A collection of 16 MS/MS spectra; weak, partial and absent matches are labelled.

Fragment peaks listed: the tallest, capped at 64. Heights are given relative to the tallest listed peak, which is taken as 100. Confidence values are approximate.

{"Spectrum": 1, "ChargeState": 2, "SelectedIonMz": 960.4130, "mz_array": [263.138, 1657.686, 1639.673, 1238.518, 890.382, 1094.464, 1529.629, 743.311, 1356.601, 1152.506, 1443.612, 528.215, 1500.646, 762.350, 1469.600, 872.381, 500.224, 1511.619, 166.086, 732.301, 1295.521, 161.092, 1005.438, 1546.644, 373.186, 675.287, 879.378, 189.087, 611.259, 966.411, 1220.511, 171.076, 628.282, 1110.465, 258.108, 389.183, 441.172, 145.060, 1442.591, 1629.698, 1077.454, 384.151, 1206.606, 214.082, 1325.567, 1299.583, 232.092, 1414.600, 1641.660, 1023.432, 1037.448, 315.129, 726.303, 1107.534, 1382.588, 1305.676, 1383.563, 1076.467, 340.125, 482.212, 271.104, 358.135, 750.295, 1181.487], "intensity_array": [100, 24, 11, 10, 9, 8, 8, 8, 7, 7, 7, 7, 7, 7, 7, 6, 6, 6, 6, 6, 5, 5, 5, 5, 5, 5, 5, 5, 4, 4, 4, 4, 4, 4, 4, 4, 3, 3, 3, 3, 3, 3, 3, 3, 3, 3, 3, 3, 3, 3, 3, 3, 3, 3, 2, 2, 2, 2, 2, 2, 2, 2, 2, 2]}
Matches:
1) TSSGSGSGFFDQHFSQPF - 99%
PTMs: none; Mass error: -0.4 ppm; Explained intensity: 65%; Specificity: one end was not made by the enzyme; Order not shown by the fragments: T1-S2, S3-S5, D11-Q12
Assigned peaks: 145.06 [int. SG]; 161.09 [a(2)]; 166.09 [y(1)]; 171.08 [b(2)-H2O]; 189.09 [b(2)]; 214.08 [int. SSG-H2O]; 232.09 [int. SSG]; 258.11 [b(3)-H2O]; 263.14 [y(2)]; 315.13 [b(4)-H2O]; 373.19 [y(3)-H2O]; 500.22 [int. QHFS]; 528.22 [int. FDQH]; 750.30 [b(9)-H2O]; 762.35 [y(6)]; 1005.44 [y(8)]; 1152.51 [y(9)]; 1295.52 [b(13)]; 1299.58 [y(10)]; 1356.60 [y(11)]; 1414.60 [a(14)]; 1442.59 [b(14)]; 1443.61 [y(12)]; 1500.65 [y(13)]; 1511.62 [b(15)-H2O]; 1529.63 [b(15)]; 1629.70 [a(16)]; 1639.67 [b(16)-H2O]; 1657.69 [b(16)]

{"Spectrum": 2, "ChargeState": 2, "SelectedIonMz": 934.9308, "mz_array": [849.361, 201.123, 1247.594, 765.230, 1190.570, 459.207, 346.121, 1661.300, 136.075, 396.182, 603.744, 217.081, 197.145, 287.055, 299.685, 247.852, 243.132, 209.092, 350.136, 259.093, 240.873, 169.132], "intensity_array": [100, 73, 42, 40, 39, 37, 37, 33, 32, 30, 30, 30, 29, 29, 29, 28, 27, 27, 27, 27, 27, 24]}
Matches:
1) LSEEYGVNKPFNDDEL - 90%
PTMs: none; Mass error: -0.3 ppm; Explained intensity: 59%; Species: Flavobacterium johnsoniae; Specificity: one end was not made by the enzyme; Order not shown by the fragments: L1-S2, V7-K9, P10-L16
Assigned peaks: 136.08 [Y immonium]; 201.12 [b(2)]; 217.08 [int. SE]; 243.13 [y(2)-H2O]; 259.09 [int. EE]; 346.12 [int. SEE]; 350.14 [int. EYG]; 459.21 [b(4)]; 849.36 [y(7)]; 1190.57 [y(10)]; 1247.59 [y(11)]

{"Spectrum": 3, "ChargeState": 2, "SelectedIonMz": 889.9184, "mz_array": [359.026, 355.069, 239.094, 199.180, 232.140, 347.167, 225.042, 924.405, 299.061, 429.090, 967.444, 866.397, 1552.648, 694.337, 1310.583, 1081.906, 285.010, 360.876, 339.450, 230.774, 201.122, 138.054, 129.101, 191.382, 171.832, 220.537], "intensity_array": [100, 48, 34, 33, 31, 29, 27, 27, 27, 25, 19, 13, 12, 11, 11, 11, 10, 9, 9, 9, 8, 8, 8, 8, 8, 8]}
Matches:
1) LIGGQNNDTYNIEN[+0.9840]GR - 90%
PTMs: deamidation on N14; Mass error: -0.5 ppm; Explained intensity: 25%; Order not shown by the fragments: G3-D8, Y10-E13, G15-R16
Assigned peaks: 199.18 [a(2)]; 232.14 [y(2)]; 347.17 [y(3)]; 866.40 [y(7)]; 967.44 [y(8)]; 1552.65 [y(14)]

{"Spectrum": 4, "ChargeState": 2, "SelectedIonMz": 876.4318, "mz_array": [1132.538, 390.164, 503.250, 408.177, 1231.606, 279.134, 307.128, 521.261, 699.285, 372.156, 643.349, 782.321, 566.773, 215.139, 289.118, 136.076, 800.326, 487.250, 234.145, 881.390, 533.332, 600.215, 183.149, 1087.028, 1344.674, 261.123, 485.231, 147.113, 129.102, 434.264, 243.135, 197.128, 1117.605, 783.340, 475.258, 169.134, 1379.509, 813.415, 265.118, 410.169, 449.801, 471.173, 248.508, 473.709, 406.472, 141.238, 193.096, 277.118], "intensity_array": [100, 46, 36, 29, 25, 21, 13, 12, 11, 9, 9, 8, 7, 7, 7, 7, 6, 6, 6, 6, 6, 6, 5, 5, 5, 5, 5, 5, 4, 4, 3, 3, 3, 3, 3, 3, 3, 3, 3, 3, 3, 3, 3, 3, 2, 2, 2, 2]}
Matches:
1) [+42.0106]-TYTIVPEDEEVTVSK - 90%
PTMs: acetylation on the N-terminus; Mass error: -1.3 ppm; Explained intensity: 77%; Order not shown by the fragments: T1-Y2, P6-E10, T12-V13
Assigned peaks: 129.10 [y(1)-H2O]; 136.08 [Y immonium]; 147.11 [y(1)]; 169.13 [int. VP-CO]; 197.13 [int. VP]; 215.14 [int. TI]; 234.15 [y(2)]; 265.12 [int. YT]; 279.13 [a(2)]; 289.12 [b(2)-H2O]; 307.13 [b(2)]; 390.16 [b(3)-H2O]; 408.18 [b(3)]; 434.26 [y(4)]; 471.17 [int. PEDE]; 503.25 [b(4)-H2O]; 521.26 [b(4)]; 533.33 [y(5)]; 566.77 [y(10)^2]; 600.22 [int. PEDEE]; 699.29 [int. PEDEEV]; 1132.54 [y(10)]; 1231.61 [y(11)]

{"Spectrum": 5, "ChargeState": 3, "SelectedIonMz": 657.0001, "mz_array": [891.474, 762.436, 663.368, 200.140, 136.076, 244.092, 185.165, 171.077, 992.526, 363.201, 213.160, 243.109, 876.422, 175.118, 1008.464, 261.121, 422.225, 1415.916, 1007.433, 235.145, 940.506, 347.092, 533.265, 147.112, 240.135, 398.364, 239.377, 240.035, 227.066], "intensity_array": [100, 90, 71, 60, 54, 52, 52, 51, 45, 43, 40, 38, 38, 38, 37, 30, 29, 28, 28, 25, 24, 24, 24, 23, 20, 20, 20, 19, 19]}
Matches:
1) AKYPSTNNTTEVIQSTSK - 99%
PTMs: none; Mass error: -0.8 ppm; Explained intensity: 59%; Specificity: one end was not made by the enzyme; Order not shown by the fragments: A1-K2, P4-N8, I13-Q14, S15-S17
Assigned peaks: 136.08 [Y immonium]; 147.11 [y(1)]; 185.17 [int. VI-CO]; 200.14 [b(2)]; 213.16 [int. VI]; 261.12 [int. YP]; 363.20 [b(3)]; 422.23 [y(4)]; 663.37 [y(6)]; 762.44 [y(7)]; 876.42 [b(8)]; 891.47 [y(8)]; 992.53 [y(9)]

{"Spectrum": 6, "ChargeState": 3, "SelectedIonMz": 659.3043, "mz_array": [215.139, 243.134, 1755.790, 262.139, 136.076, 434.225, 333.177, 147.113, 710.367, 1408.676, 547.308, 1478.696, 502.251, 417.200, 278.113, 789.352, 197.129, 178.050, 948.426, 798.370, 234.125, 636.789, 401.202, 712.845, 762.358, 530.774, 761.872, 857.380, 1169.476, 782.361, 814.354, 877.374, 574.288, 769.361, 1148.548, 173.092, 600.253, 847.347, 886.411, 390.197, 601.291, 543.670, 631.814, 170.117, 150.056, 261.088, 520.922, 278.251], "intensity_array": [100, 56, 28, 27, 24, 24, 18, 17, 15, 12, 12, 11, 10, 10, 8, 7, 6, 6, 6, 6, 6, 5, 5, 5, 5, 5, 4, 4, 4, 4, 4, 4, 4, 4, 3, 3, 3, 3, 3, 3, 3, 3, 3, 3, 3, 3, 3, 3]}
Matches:
1) TLEGM[+15.9949]GAKFGVN[+0.9840]FSEEDK - 40%
Assigned peaks: 147.11 [y(1)]; 197.13 [b(2)-H2O]; 215.14 [b(2)]; 262.14 [y(2)]; 401.20 [b(4)]

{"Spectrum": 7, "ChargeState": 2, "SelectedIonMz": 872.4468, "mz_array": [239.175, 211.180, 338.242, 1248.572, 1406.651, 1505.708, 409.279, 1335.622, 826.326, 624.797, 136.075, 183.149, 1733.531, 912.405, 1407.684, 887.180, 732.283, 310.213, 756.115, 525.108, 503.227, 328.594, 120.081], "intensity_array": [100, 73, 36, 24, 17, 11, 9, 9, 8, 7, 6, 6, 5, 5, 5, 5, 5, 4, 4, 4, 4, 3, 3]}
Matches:
1) [+26.0157]-VLVASPSYDEAYLYK - 35%
Assigned peaks: 136.08 [Y immonium]; 211.18 [a(2)]; 239.18 [b(2)]; 338.24 [b(3)]; 409.28 [b(4)]; 624.80 [y(10)^2]; 1248.57 [y(10)]; 1335.62 [y(11)]; 1406.65 [y(12)]; 1505.71 [y(13)]

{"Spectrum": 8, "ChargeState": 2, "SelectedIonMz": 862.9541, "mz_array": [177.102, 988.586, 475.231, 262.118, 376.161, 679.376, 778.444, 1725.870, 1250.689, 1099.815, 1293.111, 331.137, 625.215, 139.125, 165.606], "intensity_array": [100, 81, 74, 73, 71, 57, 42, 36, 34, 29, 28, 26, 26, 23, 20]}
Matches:
1) [+57.0215]-FGNVFDPIVFGSIQK - 40%
Assigned peaks: 177.10 [a(1)]; 262.12 [b(2)]; 376.16 [b(3)]; 475.23 [b(4)]; 679.38 [y(6)]; 778.44 [y(7)]; 988.59 [y(9)]; 1250.69 [y(11)]

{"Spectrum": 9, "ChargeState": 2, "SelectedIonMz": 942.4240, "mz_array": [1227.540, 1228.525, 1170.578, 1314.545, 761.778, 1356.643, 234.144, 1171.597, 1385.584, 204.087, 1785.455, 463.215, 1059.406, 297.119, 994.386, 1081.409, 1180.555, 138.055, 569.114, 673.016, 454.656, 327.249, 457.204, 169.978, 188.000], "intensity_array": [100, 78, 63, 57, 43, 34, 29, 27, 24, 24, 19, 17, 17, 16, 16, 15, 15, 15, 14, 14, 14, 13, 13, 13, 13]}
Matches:
1) LEGGAAASPFGSGFGDNN[+0.9840]SK - 75%
2) LEGGAAASPFGSGFGDN[+0.9840]NSK - 15%
Species: Flavobacterium johnsoniae
Assigned peaks (best match): 234.14 [y(2)]; 463.22 [y(4)]; 1227.54 [y(12)]; 1314.55 [y(13)]; 1385.58 [y(14)]

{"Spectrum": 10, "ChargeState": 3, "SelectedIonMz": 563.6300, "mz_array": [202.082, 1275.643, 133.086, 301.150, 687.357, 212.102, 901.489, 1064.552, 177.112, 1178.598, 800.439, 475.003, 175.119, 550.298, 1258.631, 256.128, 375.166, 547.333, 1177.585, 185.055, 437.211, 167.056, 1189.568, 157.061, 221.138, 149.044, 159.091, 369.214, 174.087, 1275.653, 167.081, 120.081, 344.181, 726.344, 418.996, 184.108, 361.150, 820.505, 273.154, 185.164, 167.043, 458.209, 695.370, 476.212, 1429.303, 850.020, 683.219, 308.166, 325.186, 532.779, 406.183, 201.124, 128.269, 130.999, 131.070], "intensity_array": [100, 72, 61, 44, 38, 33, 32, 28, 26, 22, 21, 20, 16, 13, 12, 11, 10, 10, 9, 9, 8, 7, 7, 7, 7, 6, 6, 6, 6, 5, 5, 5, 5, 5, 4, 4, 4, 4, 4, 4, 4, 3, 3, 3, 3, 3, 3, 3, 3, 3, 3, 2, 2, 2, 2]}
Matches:
1) SNVLPNYTIHIFDR - 99%
PTMs: none; Mass error: -0.0 ppm; Explained intensity: 57%; Species: Flavobacterium johnsoniae; Specificity: one end was not made by the enzyme; Order not shown by the fragments: S1-N2, F12-D13
Assigned peaks: 120.08 [F immonium]; 174.09 [a(2)]; 175.12 [y(1)]; 184.11 [int. PN-CO]; 185.06 [b(2)-NH3]; 202.08 [b(2)]; 212.10 [int. PN]; 273.15 [a(3)]; 301.15 [b(3)]; 325.19 [int. LPN]; 344.18 [y(5)^2]; 375.17 [int. PNY]; 437.21 [y(3)]; 476.21 [int. PNYT]; 532.78 [y(8)^2]; 550.30 [y(4)]; 687.36 [y(5)]; 800.44 [y(6)]; 901.49 [y(7)]; 1064.55 [y(8)]; 1178.60 [y(9)]; 1258.63 [y(10)-NH3]; 1275.65 [y(10)]

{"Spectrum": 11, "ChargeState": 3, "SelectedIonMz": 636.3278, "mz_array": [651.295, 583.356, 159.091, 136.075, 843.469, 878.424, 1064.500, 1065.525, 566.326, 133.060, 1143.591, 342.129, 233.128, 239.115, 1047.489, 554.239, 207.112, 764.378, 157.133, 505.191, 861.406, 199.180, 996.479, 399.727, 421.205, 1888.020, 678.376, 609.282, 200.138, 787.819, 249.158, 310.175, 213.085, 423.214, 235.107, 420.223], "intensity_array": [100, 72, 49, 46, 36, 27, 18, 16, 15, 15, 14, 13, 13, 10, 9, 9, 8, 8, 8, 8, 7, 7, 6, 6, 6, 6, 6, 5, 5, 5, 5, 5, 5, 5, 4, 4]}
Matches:
1) KLGGLNPYWNIPDEYK - 90%
PTMs: none; Mass error: -0.5 ppm; Explained intensity: 74%; Species: Flavobacterium johnsoniae; Specificity: one end was not made by the enzyme; Order not shown by the fragments: K1-N6, P7-Y8, D13-E14, Y15-K16
Assigned peaks: 136.08 [Y immonium]; 159.09 [W immonium]; 213.09 [int. PD]; 310.18 [y(2)]; 342.13 [int. PDE]; 421.21 [y(3)-H2O]; 505.19 [int. PDEY]; 554.24 [y(4)]; 566.33 [b(6)-NH3]; 583.36 [b(6)]; 651.30 [y(5)]; 764.38 [y(6)]; 843.47 [b(8)]; 878.42 [y(7)]; 1064.50 [y(8)]; 1143.59 [b(10)]

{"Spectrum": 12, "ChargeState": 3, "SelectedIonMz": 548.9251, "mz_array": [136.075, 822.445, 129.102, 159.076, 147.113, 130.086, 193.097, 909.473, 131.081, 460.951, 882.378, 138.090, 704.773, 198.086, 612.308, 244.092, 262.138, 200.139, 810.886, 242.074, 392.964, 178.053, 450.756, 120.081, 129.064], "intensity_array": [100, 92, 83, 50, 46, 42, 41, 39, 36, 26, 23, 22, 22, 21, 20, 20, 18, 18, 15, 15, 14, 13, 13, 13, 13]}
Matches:
1) ASGYDQNSPINHVDK - 90%
PTMs: none; Mass error: -0.3 ppm; Explained intensity: 70%; Specificity: one end was not made by the enzyme; Order not shown by the fragments: A1-S2, G3-N7, P9-I10, N11-V13
Assigned peaks: 129.10 [y(1)-H2O]; 130.09 [y(1)-NH3]; 131.08 [a(2)]; 136.08 [Y immonium]; 147.11 [y(1)]; 159.08 [b(2)]; 198.09 [b(3)-H2O]; 244.09 [int. DQ]; 262.14 [y(2)]; 612.31 [y(5)]; 822.45 [y(7)]; 909.47 [y(8)]

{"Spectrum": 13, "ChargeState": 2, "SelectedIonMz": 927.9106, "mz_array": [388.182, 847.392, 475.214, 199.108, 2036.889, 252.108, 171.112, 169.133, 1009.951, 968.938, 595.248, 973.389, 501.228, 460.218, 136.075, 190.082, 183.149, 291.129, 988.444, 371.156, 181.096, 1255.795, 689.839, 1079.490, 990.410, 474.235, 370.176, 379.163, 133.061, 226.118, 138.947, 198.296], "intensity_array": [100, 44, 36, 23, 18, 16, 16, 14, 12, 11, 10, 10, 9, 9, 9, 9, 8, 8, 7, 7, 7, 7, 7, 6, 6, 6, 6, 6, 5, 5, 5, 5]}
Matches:
1) TDGNLGYDTAPQFSPTGN - 90%
PTMs: none; Mass error: -0.1 ppm; Explained intensity: 67%; Species: Flavobacterium johnsoniae; Specificity: one end was not made by the enzyme; Order not shown by the fragments: T1-L5, G6-A10, P11-F13
Assigned peaks: 133.06 [y(1)]; 136.08 [Y immonium]; 171.11 [int. LG]; 181.10 [int. PT-H2O]; 190.08 [y(2)]; 199.11 [int. PT]; 226.12 [int. PQ]; 291.13 [y(3)]; 370.18 [y(4)-H2O]; 371.16 [y(4)-NH3]; 388.18 [y(4)]; 460.22 [int. PQFS]; 475.21 [y(5)]; 501.23 [b(5)]; 847.39 [y(8)]; 990.41 [b(10)-H2O]

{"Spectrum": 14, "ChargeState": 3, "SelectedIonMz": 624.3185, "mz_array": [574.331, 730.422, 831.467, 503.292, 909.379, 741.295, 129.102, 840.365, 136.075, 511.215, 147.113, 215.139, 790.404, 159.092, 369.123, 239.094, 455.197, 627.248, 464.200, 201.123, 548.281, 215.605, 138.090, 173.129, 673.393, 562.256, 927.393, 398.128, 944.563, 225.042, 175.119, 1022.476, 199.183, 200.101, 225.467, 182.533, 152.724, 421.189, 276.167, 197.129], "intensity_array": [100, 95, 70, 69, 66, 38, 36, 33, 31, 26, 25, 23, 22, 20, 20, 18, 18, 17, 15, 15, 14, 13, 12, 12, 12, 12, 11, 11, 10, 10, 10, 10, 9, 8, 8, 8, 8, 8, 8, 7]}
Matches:
1) [+42.0106]-HNFGENVSLTGVAGGTIR - 80%
Assigned peaks: 173.13 [int. SL-CO]; 175.12 [y(1)]; 197.13 [int. LT-H2O]; 201.12 [int. SL]; 215.14 [int. LT]; 455.20 [b(8)-H2O^2]; 464.20 [b(8)^2]; 503.29 [y(5)]; 562.26 [b(10)-H2O^2]; 574.33 [y(6)]; 627.25 [b(5)]; 673.39 [y(7)]; 730.42 [y(8)]; 741.30 [b(6)]; 831.47 [y(9)]; 840.37 [b(7)]; 909.38 [b(8)-H2O]; 927.39 [b(8)]; 944.56 [y(10)]; 1022.48 [b(9)-H2O]

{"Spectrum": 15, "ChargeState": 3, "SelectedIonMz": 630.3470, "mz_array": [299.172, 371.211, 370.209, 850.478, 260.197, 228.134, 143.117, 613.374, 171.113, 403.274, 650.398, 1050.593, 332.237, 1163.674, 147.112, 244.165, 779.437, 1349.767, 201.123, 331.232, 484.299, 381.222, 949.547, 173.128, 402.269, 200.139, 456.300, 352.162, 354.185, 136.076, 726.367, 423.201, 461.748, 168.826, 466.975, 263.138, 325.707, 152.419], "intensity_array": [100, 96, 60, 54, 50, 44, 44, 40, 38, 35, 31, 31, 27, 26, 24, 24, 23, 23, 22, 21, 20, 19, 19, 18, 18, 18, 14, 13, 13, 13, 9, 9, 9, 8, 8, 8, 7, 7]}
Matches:
1) VAGGPSAWLTVAEGIVHPK - 99%
PTMs: none; Mass error: -0.8 ppm; Explained intensity: 54%; Specificity: one end was not made by the enzyme; Order not shown by the fragments: V1-A2, G4-A7, G14-V16
Assigned peaks: 143.12 [a(2)]; 147.11 [y(1)]; 171.11 [b(2)]; 173.13 [int. TV-CO]; 200.14 [a(3)]; 201.12 [int. TV]; 228.13 [b(3)]; 244.17 [y(2)]; 325.71 [y(6)^2]; 371.21 [int. AWL]; 381.22 [y(3)]; 650.40 [y(6)]; 779.44 [y(7)]; 850.48 [y(8)]; 949.55 [y(9)]; 1050.59 [y(10)]; 1163.67 [y(11)]; 1349.77 [y(12)]

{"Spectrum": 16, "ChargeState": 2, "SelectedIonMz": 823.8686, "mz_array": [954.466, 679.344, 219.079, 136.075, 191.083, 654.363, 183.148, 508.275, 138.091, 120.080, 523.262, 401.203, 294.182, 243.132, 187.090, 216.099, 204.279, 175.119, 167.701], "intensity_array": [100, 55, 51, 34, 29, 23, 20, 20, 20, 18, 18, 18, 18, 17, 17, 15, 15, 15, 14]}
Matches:
1) M[+15.9949]ASNC[+57.0215]IFQGNDVFK - 90%
PTMs: oxidation on M1 and carbamidomethylation on C5; Mass error: -0.1 ppm; Explained intensity: 56%; Specificity: one end was not made by the enzyme; Order not shown by the fragments: M1-A2, S3-I6, F7-Q8, G9-N10, D11-V12, F13-K14
Assigned peaks: 120.08 [F immonium]; 191.08 [a(2)]; 219.08 [b(2)]; 294.18 [y(2)]; 508.28 [y(4)]; 679.34 [y(6)]; 954.47 [y(8)]

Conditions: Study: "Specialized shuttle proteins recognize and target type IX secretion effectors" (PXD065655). Sample source (organism): Flavobacterium johnsoniae. The study asks which PorP/SprF-like shuttle proteins recognize Type B C-terminal domains (CTDs) of type IX secretion substrates in Flavobacterium johnsoniae. Strains producing sfGFP fused to various CTDs, or periplasmic sfGFP as a control, were cross-linked and anti-GFP pull-downs were analysed by label-free quantitative proteomics, with three biological replicates each injected three times. Proteolytic enzyme: trypsin. The instrument in this experiment was Q Exactive Plus. Charge deconvolution was applied to those fragments whose charge was readable.